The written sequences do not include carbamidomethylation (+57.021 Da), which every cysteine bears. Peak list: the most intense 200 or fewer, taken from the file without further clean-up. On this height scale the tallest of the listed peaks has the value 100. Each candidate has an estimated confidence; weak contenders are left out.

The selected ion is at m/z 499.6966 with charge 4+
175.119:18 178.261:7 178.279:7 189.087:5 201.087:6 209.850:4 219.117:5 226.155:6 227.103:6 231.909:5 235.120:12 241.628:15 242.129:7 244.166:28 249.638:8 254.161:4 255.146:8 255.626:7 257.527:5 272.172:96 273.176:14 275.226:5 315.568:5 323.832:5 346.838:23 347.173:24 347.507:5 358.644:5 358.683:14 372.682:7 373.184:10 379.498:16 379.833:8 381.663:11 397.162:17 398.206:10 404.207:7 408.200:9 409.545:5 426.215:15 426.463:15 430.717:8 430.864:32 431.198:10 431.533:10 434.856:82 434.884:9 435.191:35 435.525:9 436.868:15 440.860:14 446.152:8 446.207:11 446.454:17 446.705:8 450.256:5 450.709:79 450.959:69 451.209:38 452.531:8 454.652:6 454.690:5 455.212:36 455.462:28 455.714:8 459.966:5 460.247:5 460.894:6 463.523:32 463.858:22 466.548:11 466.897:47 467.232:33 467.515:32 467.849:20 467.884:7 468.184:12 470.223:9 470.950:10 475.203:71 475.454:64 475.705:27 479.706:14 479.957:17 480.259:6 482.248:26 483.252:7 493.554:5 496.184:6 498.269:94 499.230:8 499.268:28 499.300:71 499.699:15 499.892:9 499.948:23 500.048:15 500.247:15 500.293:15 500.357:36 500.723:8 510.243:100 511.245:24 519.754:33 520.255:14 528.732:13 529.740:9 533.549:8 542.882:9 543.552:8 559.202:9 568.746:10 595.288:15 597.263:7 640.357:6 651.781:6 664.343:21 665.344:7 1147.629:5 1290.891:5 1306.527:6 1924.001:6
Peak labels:
mz,ion
175.119,y1 +R
272.172,y2 +P
249.638,y4^2 +PE
381.663,y6^2 +PS[Phospho]
496.184,y11^3
373.184,b3 +SRE
510.243,b4 +H
255.626,b4^2
372.682,b6^2 +PH
254.161,y2-18
255.146,y2-17
480.259,y4-18
664.343,y6-98
568.746,b9-98^2
482.248,a4
475.203,precursor-98^4
499.699,precursor^4
273.176,y2 isotope
475.454,precursor-98^4 isotope
475.705,precursor-98^4 2nd isotope
483.252,a4 isotope
499.948,precursor^4 isotope
511.245,b4 isotope
665.344,y6-98 isotope
Top candidate: SREHPHS[Phospho]RS[Phospho]PS[Phospho]PEPR
Posterior probability: 99%
Modifications: phosphorylation on S7, phosphorylation on S9 and phosphorylation on S11; Elemental formula: C72H117N28O33P3; Share of listed intensity explained: 27%; Bond coverage: 7 of 14; Observed mass: 1994.757 Da

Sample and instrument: Organisms in this study: Saccharomyces cerevisiae and Homo sapiens. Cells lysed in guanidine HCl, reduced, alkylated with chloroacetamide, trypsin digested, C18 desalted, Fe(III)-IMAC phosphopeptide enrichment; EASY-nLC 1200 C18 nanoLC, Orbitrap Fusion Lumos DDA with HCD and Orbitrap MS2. Acquired on Orbitrap Fusion Lumos.